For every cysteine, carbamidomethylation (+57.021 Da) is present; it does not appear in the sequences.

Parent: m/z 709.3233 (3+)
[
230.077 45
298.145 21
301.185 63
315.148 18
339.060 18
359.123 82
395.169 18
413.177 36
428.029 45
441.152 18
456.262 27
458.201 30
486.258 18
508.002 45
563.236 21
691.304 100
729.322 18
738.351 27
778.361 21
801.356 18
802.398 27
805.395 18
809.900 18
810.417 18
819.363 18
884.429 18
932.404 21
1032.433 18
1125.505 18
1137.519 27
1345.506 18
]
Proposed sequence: DNEVLGTM[Oxidation]IGNFQGEGM[Oxidation]PGK (very likely)
Modifications: oxidation on M8 and oxidation on M17; Formula: C88H140N24O33S2; Calculated mass: 2124.9456 Da; Backbone bonds with an ion: 7 of 19; Organism: Escherichia coli; Stretches of unproven order: D1-N2, V4-L5, G6-I9, G10-F12, G14-M17, P18-K20
Ion assignments:
[
230.077 45 "b_2+"
298.145 21 "n/a"
301.185 63 "y_3+"
315.148 18 "n/a"
339.060 18 "n/a"
359.123 82 "b_3+"
395.169 18 "n/a"
413.177 36 "n/a"
428.029 45 "n/a"
441.152 18 "n/a"
456.262 27 "n/a"
458.201 30 "n/a"
486.258 18 "n/a"
508.002 45 "n/a"
563.236 21 "n/a"
691.304 100 "y_7+"
729.322 18 "n/a"
738.351 27 "n/a"
778.361 21 "y_15++"
801.356 18 "y_8-H2O+"
802.398 27 "n/a"
805.395 18 "n/a"
809.900 18 "n/a"
810.417 18 "n/a"
819.363 18 "y_8+"
884.429 18 "y_17++"
932.404 21 "n/a"
1032.433 18 "n/a"
1125.505 18 "n/a"
1137.519 27 "y_11+"
1345.506 18 "n/a"
]

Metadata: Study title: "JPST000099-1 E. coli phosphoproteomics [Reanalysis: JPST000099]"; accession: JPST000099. Origin (species): Escherichia coli. Sample details: extract: phosphopeptide enrichment. Protein cleavage by trypsin. The instrument used was TripleTOF 5600.